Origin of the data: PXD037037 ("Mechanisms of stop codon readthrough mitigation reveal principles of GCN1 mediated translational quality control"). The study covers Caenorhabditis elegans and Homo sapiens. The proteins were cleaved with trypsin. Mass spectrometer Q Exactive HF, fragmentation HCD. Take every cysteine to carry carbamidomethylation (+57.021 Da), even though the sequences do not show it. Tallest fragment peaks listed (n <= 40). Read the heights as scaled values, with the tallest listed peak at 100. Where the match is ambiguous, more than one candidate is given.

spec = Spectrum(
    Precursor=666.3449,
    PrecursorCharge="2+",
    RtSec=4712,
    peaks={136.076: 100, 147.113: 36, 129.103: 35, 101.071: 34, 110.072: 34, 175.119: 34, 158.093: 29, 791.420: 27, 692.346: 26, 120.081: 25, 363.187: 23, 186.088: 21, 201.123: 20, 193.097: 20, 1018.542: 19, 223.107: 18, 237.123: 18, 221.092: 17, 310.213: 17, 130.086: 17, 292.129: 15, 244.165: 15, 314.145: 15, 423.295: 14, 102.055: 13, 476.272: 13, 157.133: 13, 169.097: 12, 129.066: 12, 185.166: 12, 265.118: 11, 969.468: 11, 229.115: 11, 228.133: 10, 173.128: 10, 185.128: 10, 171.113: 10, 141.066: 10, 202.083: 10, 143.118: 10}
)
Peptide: NAQNLVTDISEK
ID confidence: confident, 99%
PTMs: none | Elemental formula: C55H94N16O22 | Precursor error: +1.8 ppm | Share of listed intensity explained: 38% | Backbone bonds with an ion: 7 of 11 | Source protein: Mitochondrial import inner membrane translocase subunit tim-13 (tin-13, O45319) | Location: 33-44 | Protein's organism: Caenorhabditis elegans | Specificity: one end was not made by the enzyme | Stretches of unproven order: N1-A2, N4-L5, T7-D8, S10-E11
Identified fragments: imm. Q at 101.07, imm. E at 102.06, y1-H2O at 129.10, y1-NH3 at 130.09, y1 at 147.11, a2 at 158.09, b2 at 186.09, b3 at 314.15, y3 at 363.19, y4 at 476.27, y6 at 692.35, y7 at 791.42, y9 at 1018.54